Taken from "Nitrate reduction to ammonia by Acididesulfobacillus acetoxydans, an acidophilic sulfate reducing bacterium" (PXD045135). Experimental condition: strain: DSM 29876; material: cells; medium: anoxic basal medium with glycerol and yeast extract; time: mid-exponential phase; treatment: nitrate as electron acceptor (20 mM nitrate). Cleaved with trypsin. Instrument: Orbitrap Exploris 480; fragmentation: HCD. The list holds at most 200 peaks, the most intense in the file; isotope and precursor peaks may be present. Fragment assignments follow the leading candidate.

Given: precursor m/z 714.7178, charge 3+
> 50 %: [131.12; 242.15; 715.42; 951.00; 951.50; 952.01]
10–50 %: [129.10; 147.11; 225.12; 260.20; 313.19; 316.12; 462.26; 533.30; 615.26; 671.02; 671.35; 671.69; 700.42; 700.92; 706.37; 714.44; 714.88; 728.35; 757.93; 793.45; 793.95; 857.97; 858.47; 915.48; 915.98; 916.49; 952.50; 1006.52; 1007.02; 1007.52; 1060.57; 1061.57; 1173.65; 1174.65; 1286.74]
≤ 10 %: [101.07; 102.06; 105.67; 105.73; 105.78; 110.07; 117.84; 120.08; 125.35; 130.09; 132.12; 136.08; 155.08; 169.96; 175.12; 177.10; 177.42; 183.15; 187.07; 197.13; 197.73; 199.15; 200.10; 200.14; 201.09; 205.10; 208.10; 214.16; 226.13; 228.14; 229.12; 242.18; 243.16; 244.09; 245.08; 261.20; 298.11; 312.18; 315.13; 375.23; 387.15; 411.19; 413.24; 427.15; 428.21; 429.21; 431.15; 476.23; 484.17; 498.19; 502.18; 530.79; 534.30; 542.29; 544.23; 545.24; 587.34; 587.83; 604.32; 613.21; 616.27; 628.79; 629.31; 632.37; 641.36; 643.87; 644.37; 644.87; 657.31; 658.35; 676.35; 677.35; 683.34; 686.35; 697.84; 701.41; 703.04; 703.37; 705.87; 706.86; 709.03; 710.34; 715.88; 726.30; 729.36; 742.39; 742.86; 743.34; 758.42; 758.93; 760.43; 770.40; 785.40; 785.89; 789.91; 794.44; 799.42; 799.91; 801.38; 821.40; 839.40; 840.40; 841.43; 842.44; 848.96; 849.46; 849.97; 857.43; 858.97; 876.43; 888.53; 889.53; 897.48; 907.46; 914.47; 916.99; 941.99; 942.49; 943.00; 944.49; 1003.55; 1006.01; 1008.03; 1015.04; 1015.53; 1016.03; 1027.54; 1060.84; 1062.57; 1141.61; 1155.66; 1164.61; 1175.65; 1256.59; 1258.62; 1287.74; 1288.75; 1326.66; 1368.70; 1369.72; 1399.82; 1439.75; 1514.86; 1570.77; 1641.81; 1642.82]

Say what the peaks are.
mz,ion
147.11,y1 +K
260.20,y2 +L
375.23,y3 +D
462.26,y4 +S
533.30,y5 +A
632.37,y6 +V
760.43,y7 +Q
888.53,y8 +K
1003.55,y9 +D
1060.57,y10 +G
530.79,y10 2+
1173.65,y11 +L
587.34,y11 2+
1286.74,y12 +L
643.87,y12 2+
1399.82,y13 +L
700.42,y13 2+
1514.86,y14 +D
757.93,y14 2+
793.45,y15 2+ +A
857.97,y16 2+ +E
915.48,y17 2+ +D
951.00,y18 2+ +A
1015.04,y19 2+ +Q
242.15,b2 +LQ
313.19,b3 +A
428.21,b4 +D
129.10,y1-H2O
130.09,y1-NH3
848.96,y16-H2O 2+
849.46,y16-NH3 2+
941.99,y18-H2O 2+
942.49,y18-NH3 2+
1006.52,y19-NH3 2+
225.12,b2-NH3
411.19,b4-NH3
726.30,b7-NH3
214.16,a2
709.03,precursor-NH3 3+
187.07,internal AD
200.10,internal QA
201.09,internal EA
228.14,internal QV
229.12,internal DL
245.08,internal DE
298.11,internal ADE-H2O
315.13,internal QAD
316.12,internal ADE
387.15,internal ADEA
413.24,internal ADLL
431.15,internal DEAD
101.07,immonium Q
102.06,immonium E
226.13,b2-NH3 M+1
243.16,b2 M+1
261.20,y2 M+1
534.30,y5 M+1
587.83,y11 2+ M+1
644.37,y12 2+ M+1
644.87,y12 2+ M+2
758.42,y14 2+ M+1
758.93,y14 2+ M+2
793.95,y15 2+ M+1
858.47,y16 2+ M+1
858.97,y16 2+ M+2
889.53,y8 M+1
915.98,y17 2+ M+1
916.49,y17 2+ M+2
916.99,y17 2+ M+3
951.50,y18 2+ M+1
952.01,y18 2+ M+2
952.50,y18 2+ M+3
1007.02,y19-NH3 2+ M+1
1007.52,y19-NH3 2+ M+2
1008.03,y19-NH3 2+ M+3
1015.53,y19 2+ M+1
1061.57,y10 M+1
1062.57,y10 M+2
1287.74,y12 M+1
1288.75,y12 M+2

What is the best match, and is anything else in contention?
- LQADEADLLLGDKQVASDLK (confident)

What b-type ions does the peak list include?
b2, b3 and b4.